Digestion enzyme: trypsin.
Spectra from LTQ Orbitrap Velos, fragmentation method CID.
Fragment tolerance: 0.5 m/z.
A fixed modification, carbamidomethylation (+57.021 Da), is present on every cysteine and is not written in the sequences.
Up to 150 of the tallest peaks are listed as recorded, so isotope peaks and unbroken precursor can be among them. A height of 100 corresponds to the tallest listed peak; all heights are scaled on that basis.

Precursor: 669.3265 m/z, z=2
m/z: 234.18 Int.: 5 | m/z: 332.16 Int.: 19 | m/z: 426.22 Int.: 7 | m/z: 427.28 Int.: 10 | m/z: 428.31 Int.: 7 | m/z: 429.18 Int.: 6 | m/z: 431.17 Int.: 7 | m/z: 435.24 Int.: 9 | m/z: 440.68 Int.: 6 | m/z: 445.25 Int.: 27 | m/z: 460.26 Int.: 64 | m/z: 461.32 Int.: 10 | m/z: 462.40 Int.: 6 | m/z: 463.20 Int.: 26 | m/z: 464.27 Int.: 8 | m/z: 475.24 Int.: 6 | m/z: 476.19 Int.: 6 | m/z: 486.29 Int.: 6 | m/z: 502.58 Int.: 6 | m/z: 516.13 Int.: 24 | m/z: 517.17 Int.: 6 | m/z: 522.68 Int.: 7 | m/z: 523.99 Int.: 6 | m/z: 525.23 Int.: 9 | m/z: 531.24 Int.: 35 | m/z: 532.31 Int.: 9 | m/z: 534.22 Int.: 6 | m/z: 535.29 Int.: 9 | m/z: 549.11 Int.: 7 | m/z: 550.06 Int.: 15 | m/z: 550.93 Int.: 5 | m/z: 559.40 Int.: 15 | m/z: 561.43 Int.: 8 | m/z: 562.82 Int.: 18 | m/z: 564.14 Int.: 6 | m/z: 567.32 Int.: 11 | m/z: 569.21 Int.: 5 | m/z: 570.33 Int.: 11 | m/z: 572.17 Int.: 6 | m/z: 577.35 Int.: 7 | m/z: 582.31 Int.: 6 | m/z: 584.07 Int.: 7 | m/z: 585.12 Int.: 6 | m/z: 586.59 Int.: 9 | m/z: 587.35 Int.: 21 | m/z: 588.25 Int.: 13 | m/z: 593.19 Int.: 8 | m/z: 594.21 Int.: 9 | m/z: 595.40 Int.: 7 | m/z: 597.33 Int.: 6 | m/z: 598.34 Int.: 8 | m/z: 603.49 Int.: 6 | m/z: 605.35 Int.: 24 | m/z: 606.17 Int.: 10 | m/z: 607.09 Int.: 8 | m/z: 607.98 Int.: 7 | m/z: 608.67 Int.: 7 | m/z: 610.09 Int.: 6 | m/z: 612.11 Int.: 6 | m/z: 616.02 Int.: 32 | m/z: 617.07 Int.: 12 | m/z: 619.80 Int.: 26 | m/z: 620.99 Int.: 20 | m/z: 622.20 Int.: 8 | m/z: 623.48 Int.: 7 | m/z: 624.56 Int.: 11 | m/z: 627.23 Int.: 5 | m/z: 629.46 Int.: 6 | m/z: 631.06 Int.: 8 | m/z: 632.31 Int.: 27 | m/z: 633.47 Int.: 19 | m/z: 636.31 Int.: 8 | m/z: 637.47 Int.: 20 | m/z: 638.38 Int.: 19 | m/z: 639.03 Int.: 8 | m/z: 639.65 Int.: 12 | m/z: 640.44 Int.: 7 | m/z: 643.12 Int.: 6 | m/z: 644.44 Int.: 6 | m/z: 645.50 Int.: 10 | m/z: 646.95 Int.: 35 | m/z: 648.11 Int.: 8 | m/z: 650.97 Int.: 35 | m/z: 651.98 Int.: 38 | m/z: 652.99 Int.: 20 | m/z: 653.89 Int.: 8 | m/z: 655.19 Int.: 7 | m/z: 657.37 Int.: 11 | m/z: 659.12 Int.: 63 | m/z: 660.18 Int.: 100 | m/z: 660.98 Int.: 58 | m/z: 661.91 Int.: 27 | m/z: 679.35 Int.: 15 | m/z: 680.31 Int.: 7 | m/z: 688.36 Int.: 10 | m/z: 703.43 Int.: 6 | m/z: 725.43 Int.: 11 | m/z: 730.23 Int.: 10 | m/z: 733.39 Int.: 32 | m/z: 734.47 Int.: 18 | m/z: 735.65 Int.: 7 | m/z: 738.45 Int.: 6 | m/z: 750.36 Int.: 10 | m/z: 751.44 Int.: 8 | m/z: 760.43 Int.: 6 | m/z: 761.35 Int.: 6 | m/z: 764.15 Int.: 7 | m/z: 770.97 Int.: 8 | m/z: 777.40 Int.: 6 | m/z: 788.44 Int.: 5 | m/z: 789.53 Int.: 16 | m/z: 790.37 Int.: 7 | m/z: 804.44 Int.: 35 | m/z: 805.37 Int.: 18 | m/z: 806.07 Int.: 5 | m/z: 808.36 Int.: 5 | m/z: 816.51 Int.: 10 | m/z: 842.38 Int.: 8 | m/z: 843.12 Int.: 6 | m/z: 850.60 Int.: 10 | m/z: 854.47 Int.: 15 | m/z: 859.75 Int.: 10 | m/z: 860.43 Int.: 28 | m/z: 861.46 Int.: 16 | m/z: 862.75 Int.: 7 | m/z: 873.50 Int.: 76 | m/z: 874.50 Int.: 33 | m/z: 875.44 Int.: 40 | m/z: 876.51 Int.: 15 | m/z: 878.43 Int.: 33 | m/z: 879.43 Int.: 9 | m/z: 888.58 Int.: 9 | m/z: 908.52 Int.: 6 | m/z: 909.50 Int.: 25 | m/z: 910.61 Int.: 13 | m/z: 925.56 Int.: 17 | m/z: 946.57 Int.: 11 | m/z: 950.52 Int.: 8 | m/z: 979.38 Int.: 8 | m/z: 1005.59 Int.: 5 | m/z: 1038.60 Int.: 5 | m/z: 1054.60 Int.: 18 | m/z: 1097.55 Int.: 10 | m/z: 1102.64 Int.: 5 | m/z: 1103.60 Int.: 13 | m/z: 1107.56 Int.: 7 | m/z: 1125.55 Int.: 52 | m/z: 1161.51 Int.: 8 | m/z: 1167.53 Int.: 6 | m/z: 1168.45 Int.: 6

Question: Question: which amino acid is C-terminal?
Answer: Arginine, symbol R.

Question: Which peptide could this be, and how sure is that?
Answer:
- GYGGGAAATTAPSTR - high

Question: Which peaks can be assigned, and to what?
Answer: 435.24 [a6], 445.25 [b6-H2O], 460.26 [y4], 461.32 [y4 isotope], 463.20 [b6], 464.27 [b6 isotope], 516.13 [b7-H2O], 517.17 [b7-H2O isotope], 531.24 [y5], 532.31 [y5 isotope], 534.22 [b7], 559.40 [y13 2+], 587.35 [b8-H2O], 605.35 [b8], 606.17 [b8 isotope], 632.31 [y6], 660.18 [prec-H2O 2+], 688.36 [b9-H2O], 733.39 [y7], 734.47 [y7 isotope], 804.44 [y8], 805.37 [y8 isotope], 860.43 [b11-H2O], 861.46 [b11-H2O isotope], 875.44 [y9], 876.51 [y9 isotope], 878.43 [b11], 879.43 [b11 isotope], 946.57 [y10]

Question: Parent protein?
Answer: DNA topoisomerase (LINF_280024100, A0A6L0XIP2), residues 700 to 714.